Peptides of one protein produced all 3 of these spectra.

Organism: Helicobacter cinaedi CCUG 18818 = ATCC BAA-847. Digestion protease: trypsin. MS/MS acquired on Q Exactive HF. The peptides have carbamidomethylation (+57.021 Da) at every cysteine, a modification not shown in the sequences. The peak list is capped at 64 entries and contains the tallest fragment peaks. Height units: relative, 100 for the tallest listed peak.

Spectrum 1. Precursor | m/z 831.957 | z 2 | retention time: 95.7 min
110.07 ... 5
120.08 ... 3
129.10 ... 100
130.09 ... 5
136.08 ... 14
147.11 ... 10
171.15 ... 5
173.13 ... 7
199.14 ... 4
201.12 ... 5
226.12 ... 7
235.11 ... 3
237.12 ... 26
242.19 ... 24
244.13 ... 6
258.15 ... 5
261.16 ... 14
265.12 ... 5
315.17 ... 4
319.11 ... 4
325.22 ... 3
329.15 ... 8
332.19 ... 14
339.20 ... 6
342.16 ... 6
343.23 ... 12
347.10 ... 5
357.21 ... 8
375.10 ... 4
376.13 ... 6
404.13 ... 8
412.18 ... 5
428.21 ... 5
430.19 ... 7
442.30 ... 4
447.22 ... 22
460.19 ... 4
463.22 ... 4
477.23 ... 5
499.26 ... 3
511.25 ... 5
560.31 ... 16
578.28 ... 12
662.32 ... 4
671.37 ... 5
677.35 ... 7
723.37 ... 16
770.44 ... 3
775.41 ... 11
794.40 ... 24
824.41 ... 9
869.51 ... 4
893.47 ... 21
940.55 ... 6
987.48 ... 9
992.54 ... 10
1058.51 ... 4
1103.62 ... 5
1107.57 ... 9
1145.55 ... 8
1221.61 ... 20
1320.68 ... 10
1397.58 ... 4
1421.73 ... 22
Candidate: IKTVNDVVAYIDANK, very high
Peaks accounted for: 129.10 is y1-H2O; 242.19 is b2; 794.40 is y7; 1421.73 is y13; 447.22 is y4; 893.47 is y8; 1221.61 is y11; 723.37 is y6; 560.31 is y5; 136.08 is immonium Y; 261.16 is y2; 332.19 is y3; 343.23 is b3; 775.41 is y14 2+; 992.54 is y9; 147.11 is y1; 1320.68 is y12; 1107.57 is y10; 329.15 is int VND; 430.19 is y4-NH3; 173.13 is int TV-CO; 940.55 is b9; 244.13 is y2-NH3; 130.09 is y1-NH3; 428.21 is int VNDV; 201.12 is int TV; 671.37 is b6; 171.15 is int VV-CO; 199.14 is int VV; 315.17 is y3-NH3; 869.51 is b8; 463.22 is int AYID; 442.30 is b4; 770.44 is b7; 235.11 is int AY; 325.22 is b3-H2O

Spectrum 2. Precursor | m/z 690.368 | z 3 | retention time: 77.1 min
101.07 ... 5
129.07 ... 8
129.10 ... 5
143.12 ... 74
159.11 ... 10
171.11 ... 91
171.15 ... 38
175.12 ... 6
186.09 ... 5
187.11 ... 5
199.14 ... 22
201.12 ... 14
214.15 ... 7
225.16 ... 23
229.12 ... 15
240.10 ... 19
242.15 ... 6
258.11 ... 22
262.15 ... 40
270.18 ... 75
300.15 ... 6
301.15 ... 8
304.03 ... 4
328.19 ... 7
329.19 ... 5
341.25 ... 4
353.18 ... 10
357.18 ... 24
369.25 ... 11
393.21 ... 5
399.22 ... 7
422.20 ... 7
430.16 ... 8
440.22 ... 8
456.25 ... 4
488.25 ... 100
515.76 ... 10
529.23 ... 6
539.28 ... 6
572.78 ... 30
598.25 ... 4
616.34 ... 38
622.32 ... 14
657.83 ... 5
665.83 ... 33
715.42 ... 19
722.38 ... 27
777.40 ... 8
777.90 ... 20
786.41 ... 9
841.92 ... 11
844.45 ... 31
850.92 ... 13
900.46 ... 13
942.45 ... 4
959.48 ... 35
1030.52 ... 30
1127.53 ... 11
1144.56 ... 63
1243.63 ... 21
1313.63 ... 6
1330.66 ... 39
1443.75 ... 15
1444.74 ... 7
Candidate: AVVVEQLSVNADEVKPESR, very high
Peaks accounted for: 488.25 is y4; 171.11 is b2; 270.18 is b3; 143.12 is a2; 1144.56 is y10; 262.15 is y2; 1330.66 is y12; 616.34 is y5; 171.15 is int VV-CO; 959.48 is y8; 665.83 is y12 2+; 844.45 is y7; 1030.52 is y9; 572.78 is y10 2+; 722.38 is y13 2+; 357.18 is int VEQ; 199.14 is int VV; 258.11 is int EQ; 1243.63 is y11; 777.90 is y14-NH3 2+; 715.42 is y6; 240.10 is int EQ-H2O; 229.12 is int VE; 1443.75 is y13; 622.32 is y11 2+; 201.12 is int LS; 900.46 is y16 2+; 850.92 is y15 2+; 841.92 is y15-H2O 2+; 1127.53 is y10-NH3; 369.25 is b4; 159.11 is int SV-CO; 515.76 is y9 2+; 786.41 is y14 2+; 301.15 is int SVN; 430.16 is int NADE; 777.40 is y14-H2O 2+; 328.19 is int VVE; 214.15 is int QL-CO; 1313.63 is y12-NH3; 242.15 is int QL; 175.12 is y1; 329.19 is int QLS; 186.09 is int NA; 187.11 is int SV; 101.07 is immonium Q; 341.25 is a4; 456.25 is int VVEQ; 942.45 is y8-NH3

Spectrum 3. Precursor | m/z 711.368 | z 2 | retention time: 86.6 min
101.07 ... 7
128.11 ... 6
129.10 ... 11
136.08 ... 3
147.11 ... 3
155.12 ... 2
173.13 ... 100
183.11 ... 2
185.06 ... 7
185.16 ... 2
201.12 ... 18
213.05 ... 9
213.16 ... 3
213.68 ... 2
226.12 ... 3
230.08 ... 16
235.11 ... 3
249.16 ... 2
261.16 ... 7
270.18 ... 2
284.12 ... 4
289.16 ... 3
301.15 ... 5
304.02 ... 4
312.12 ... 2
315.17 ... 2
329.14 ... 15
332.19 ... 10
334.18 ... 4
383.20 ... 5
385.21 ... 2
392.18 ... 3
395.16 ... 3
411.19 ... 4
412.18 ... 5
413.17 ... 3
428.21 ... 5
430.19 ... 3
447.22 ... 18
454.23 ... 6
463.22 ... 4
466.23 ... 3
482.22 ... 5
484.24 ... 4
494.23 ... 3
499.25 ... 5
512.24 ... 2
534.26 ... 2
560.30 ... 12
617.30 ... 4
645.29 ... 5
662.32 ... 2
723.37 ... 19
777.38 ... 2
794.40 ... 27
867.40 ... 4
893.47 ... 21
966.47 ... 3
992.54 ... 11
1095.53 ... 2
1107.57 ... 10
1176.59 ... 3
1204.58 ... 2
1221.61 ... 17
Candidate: TVNDVVAYIDANK, very high
Peaks accounted for: 173.13 is a2; 794.40 is y7; 893.47 is y8; 723.37 is y6; 201.12 is b2; 447.22 is y4; 1221.61 is y11; 230.08 is int ND; 329.14 is int VND; 560.30 is y5; 992.54 is y9; 129.10 is y1-H2O; 332.19 is y3; 1107.57 is y10; 261.16 is y2; 412.18 is b4-H2O; 428.21 is int VNDV; 334.18 is int VAY; 463.22 is int AYID; 147.11 is y1; 136.08 is immonium Y; 430.19 is b4; 392.18 is int YID; 413.17 is b4-NH3; 235.11 is int AY; 270.18 is int VVA; 1204.58 is y11-NH3; 777.38 is y7-NH3; 385.21 is int DVVA; 183.11 is b2-H2O; 315.17 is b3; 512.24 is b5-NH3

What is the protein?
Acyl carrier protein (acpP, A0ABN0BBZ6).

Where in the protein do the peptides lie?
AVVVEQLSVNADEVKPESR (9-27), IKTVNDVVAYIDANK (62-76), TVNDVVAYIDANK (64-76).

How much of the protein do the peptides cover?
They account for 34 of the protein's 76 residues (45%).